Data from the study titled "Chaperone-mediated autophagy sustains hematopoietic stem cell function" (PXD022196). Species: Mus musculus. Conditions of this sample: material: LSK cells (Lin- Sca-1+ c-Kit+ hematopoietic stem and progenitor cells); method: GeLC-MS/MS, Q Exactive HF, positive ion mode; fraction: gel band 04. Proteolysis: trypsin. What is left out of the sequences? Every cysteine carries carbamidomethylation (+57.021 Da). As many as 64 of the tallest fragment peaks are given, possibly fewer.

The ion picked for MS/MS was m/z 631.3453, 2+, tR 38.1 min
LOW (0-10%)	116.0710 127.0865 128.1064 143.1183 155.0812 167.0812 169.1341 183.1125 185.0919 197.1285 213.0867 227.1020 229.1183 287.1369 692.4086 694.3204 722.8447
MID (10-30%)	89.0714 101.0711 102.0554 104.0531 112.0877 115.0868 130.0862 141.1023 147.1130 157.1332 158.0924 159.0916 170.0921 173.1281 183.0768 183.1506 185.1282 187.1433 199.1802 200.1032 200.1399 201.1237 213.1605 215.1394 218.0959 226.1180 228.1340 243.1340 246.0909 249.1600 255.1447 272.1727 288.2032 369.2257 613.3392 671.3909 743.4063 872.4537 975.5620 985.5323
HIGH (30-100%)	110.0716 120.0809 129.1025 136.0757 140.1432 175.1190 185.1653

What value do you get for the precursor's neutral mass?
Evaluating 2 × (m/z − 1.00728) gives 1260.676 Da.

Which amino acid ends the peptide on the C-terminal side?
R = arginine.

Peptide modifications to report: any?
No, none.

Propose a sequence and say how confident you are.
AQSPSVIQYLR
Confidence in the match: 90%

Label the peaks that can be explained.
immonium Q = 101.0711, immonium R-NH3 = 112.0877, immonium Y = 136.0757, y1-NH3 = 158.0924, y1 = 175.1190, b2-NH3 = 183.0768, b2 = 200.1032, b3 = 287.1369, y2 = 288.2032, y5 = 692.4086, y8 = 975.5620